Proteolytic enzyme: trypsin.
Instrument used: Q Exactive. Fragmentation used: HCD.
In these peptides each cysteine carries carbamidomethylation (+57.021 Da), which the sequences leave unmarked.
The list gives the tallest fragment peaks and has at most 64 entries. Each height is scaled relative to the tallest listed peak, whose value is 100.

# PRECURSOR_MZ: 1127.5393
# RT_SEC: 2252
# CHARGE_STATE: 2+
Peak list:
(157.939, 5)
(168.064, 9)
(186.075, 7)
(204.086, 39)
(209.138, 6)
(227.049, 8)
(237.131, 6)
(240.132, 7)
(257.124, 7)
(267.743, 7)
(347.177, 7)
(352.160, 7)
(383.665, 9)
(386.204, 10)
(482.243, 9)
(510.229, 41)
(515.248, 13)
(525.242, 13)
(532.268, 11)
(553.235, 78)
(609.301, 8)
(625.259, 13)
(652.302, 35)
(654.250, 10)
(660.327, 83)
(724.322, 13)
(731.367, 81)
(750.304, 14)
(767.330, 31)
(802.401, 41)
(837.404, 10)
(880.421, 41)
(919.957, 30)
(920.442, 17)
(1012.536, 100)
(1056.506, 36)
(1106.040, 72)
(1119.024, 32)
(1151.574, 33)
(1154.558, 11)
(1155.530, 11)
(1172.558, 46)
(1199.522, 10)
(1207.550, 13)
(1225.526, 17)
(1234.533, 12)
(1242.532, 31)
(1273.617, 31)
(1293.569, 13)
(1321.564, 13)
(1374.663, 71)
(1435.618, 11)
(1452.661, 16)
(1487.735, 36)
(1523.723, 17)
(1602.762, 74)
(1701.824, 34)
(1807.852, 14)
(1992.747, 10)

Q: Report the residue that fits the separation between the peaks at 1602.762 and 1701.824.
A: Gap of 99.062 observed, consistent with residue mass 99.068 for valine (V).

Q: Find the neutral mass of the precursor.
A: 2253.064 Da. Working: subtract the proton mass 1.00728 from the m/z, then multiply by 2.

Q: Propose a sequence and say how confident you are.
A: [Carbamyl]-VTGDHVDLTTCPLAAGAQQEK 85%; anything else 15%

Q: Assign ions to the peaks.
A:
int. HV-CO 209.138
int. HV 237.131
int. QQ 257.124
int. DHV 352.160
y_3-H2O 386.204
y_4-NH3 515.248
a_5 525.242
y_4 532.268
b_5 553.235
b_6 652.302
y_6 660.327
y_7 731.367
b_7 767.330
y_8 802.401
b_8 880.421
y_17^2+ 919.957
y_10 1012.536
y_20^2+ 1056.506
precursor-NH3^2+ 1119.024
y_11-H2O 1154.558
y_11-NH3 1155.530
y_11 1172.558
b_11 1242.532
y_12 1273.617
b_12-H2O 1321.564
y_13 1374.663
b_13 1452.661
y_14 1487.735
b_14 1523.723
y_15 1602.762
y_16 1701.824

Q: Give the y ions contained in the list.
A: y4, y6, y7, y8, y10, y11, y12, y13, y14, y15, y16, y17 and y20.